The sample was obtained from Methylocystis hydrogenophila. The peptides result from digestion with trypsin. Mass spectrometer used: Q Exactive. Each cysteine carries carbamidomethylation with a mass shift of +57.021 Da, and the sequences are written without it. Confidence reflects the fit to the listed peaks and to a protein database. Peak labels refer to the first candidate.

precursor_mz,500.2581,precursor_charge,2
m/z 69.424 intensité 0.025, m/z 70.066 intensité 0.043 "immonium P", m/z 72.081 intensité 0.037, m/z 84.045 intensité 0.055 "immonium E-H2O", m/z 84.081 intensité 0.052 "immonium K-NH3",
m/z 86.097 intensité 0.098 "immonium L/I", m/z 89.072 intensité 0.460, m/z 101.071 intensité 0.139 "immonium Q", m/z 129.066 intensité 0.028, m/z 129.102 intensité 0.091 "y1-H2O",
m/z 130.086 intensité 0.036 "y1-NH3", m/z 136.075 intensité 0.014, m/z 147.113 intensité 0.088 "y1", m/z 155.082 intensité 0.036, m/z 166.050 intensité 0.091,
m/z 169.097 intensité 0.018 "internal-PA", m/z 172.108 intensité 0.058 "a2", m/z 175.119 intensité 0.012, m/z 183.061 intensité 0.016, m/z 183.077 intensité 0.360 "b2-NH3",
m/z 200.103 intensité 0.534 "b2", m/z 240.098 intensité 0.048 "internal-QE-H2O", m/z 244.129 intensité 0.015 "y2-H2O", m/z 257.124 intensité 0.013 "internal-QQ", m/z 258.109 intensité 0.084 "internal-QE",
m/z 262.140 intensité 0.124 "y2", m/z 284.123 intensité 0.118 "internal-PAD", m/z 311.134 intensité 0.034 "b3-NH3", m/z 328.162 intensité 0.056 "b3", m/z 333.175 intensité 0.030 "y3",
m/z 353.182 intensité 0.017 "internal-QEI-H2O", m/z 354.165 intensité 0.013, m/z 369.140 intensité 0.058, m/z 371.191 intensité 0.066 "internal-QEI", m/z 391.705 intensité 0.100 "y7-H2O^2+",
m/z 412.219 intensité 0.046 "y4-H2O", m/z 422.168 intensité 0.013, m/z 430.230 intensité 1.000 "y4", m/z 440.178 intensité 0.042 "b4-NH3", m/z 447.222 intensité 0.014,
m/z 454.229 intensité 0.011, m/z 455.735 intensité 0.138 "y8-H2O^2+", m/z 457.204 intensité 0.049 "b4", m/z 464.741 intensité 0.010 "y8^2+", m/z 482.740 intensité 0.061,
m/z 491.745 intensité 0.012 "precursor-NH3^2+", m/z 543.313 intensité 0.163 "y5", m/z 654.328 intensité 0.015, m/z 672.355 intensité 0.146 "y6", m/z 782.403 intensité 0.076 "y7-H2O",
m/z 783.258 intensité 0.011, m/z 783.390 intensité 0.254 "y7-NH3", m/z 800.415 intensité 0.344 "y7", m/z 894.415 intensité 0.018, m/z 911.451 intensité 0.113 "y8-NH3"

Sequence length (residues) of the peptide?
A total of 9 residues.

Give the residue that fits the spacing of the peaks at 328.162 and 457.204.
The distance between the peaks is 129.042, which fits the residue mass of glutamate (E), 129.043.

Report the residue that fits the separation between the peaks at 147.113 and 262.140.
A residue mass of 115.027, that of aspartate (D), matches the observed gap of 115.027.

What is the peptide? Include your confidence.
AQQEIPADK
Certainty: 0.99

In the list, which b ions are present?
b2, b3 and b4.

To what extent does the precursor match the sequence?
The expected m/z is 500.2589, making the error -1.6 ppm.

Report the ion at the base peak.
m/z 430.230: y4, the last 4 residues (PADK), charge 1+.